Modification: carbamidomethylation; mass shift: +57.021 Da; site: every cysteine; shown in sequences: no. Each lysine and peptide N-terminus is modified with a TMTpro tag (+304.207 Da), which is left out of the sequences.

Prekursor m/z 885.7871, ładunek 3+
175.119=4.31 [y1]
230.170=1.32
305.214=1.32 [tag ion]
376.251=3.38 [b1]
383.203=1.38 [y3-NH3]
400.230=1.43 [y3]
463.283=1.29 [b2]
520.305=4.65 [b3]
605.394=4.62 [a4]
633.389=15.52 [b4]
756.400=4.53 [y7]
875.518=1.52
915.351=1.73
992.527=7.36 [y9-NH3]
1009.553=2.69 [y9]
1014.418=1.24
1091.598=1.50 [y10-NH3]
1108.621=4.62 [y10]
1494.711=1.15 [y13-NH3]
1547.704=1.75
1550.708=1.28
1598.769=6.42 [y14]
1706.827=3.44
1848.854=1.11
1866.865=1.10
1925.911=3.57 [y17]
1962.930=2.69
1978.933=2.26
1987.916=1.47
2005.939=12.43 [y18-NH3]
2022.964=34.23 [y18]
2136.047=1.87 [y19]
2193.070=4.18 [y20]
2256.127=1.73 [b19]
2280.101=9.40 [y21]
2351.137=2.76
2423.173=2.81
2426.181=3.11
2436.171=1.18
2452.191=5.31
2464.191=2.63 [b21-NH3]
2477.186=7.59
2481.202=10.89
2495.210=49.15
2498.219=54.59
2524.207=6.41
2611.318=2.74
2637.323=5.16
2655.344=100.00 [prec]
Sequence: ASGLPPTESNCEVPRPSTAPQR
Est. probability: 99%
Monoisotopic mass: 2654.3407 Da
Error: -0.5 ppm
Share of listed intensity explained: 58%
Source protein: Serine/threonine-protein kinase MARK2 (Mark2, A0A8I5Y7M0)
Position in protein: 540-561
Observed mass: 2654.339 Da
Residues whose order the peaks leave open: P6-E8, S9-E12, P14-R15, P16-A19, P20-Q21

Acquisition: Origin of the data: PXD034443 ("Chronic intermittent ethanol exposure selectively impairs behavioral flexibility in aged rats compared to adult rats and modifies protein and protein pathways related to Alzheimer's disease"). The sample under study is from Rattus norvegicus. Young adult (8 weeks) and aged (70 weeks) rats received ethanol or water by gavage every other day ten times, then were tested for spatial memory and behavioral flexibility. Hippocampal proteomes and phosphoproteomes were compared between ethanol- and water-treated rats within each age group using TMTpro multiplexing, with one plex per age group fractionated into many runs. The peptides come from proteins digested with trypsin. Instrument of acquisition: Q Exactive HF.